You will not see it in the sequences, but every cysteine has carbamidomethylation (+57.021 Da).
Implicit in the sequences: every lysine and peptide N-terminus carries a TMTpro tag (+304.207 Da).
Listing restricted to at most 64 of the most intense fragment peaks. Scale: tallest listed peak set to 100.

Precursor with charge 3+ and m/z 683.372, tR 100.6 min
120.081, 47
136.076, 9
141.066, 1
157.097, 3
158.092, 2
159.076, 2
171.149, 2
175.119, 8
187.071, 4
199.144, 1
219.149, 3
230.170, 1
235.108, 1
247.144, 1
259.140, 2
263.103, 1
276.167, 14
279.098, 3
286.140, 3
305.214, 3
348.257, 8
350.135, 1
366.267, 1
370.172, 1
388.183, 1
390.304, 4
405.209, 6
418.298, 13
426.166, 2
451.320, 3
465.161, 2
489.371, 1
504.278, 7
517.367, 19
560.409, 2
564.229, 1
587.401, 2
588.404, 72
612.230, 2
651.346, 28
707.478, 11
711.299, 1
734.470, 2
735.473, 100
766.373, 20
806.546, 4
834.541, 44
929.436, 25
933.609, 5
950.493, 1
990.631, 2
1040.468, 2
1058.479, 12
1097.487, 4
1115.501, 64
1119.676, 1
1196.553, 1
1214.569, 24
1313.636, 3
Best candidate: LVAFVVGEYDFVETR
Posterior probability: 99%
Other contenders: none close
Mods: only the fixed ones
Elemental formula: C90[13C]7H147N19[15N]2O27
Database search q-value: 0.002
Protein: Aminopeptidase (Npepps, F1M9V7)
Organism: Rattus norvegicus
Termini: one end was not made by the enzyme
Stretches of unproven order: none
Peak labels:
120.081, 47 <imm F>
136.076, 9 <imm Y>
141.066, 1 <unknown>
157.097, 3 <internal VG>
158.092, 2 <y1-NH3>
159.076, 2 <internal GE-CO>
171.149, 2 <internal VV-CO>
175.119, 8 <y1>
187.071, 4 <internal GE>
199.144, 1 <internal VV>
219.149, 3 <internal FV-CO>
230.170, 1 <unknown>
235.108, 1 <internal DF-CO>
247.144, 1 <internal FV>
259.140, 2 <y2-NH3>
263.103, 1 <internal DF>
276.167, 14 <y2>
279.098, 3 <internal YD>
286.140, 3 <internal VGE>
305.214, 3 <whole tag>
348.257, 8 <unknown>
350.135, 1 <internal GEY>
366.267, 1 <unknown>
370.172, 1 <unknown>
388.183, 1 <y3-NH3>
390.304, 4 <a1>
405.209, 6 <y3>
418.298, 13 <b1>
426.166, 2 <internal YDF>
451.320, 3 <unknown>
465.161, 2 <internal GEYD>
489.371, 1 <a2>
504.278, 7 <y4>
517.367, 19 <b2>
560.409, 2 <a3>
564.229, 1 <unknown>
587.401, 2 <unknown>
588.404, 72 <b3>
612.230, 2 <unknown>
651.346, 28 <y5>
707.478, 11 <a4>
711.299, 1 <unknown>
734.470, 2 <unknown>
735.473, 100 <b4>
766.373, 20 <y6>
806.546, 4 <a5>
834.541, 44 <b5>
929.436, 25 <y7>
933.609, 5 <b6>
950.493, 1 <unknown>
990.631, 2 <b7>
1040.468, 2 <y8-H2O>
1058.479, 12 <y8>
1097.487, 4 <y9-H2O>
1115.501, 64 <y9>
1119.676, 1 <b8>
1196.553, 1 <y10-H2O>
1214.569, 24 <y10>
1313.636, 3 <y11>

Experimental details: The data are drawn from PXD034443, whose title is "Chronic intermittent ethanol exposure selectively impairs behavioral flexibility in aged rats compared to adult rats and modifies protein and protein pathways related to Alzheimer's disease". Species sampled: Rattus norvegicus. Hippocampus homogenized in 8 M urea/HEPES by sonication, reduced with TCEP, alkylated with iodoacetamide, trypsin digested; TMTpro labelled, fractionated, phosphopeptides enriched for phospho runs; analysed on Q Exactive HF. The digestion used trypsin. Instrument used: Q Exactive HF.